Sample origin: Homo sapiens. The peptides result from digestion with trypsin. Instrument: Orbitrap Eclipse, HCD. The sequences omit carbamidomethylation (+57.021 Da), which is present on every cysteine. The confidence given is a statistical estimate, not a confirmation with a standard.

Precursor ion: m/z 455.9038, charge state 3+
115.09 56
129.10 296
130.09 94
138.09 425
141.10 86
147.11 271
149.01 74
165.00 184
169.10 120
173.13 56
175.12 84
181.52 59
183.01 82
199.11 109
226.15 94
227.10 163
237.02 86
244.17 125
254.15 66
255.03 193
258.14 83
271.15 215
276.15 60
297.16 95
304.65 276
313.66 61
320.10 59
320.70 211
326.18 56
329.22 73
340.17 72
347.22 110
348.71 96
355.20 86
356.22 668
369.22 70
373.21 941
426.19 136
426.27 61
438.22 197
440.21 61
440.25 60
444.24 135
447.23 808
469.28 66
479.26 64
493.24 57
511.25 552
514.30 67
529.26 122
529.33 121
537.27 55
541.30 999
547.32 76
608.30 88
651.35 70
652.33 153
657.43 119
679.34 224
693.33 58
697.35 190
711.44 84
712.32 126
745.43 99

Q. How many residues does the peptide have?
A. It has 13 residues.

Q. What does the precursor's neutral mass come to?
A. M = (m/z − 1.00728) × 3 = 1364.690 Da.

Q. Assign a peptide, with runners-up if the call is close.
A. EAKEAPAQPAPEK
Estimated probability: 0.99

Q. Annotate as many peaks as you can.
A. 129.10 is y(1)-H2O+, 130.09 is y(1)-NH3+, 141.10 is internal AP-CO, 147.11 is y(1)+, 169.10 is internal AP, 199.11 is internal PE-CO, 227.10 is internal PE, 258.14 is y(2)-H2O+, 271.15 is y(5)++, 276.15 is y(2)+, 297.16 is internal PAQ, 304.65 is b(6)-H2O++, 313.66 is b(6)++, 326.18 is y(6)-H2O++, 340.17 is b(7)-H2O++, 355.20 is y(3)-H2O+, 373.21 is y(3)+, 440.21 is b(4)-H2O+, 444.24 is y(4)+, 511.25 is b(5)-H2O+, 529.26 is b(5)+, 537.27 is b(11)-NH3++, 541.30 is y(5)+, 608.30 is b(6)-H2O+, 651.35 is y(6)-H2O+, 652.33 is y(6)-NH3+, 679.34 is b(7)-H2O+, 697.35 is b(7)+

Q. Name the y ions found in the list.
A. y1, y2, y3, y4 and y5.

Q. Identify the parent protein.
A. Splicing factor 3A subunit 2 (SF3A2, Q15428), residues 89 to 101.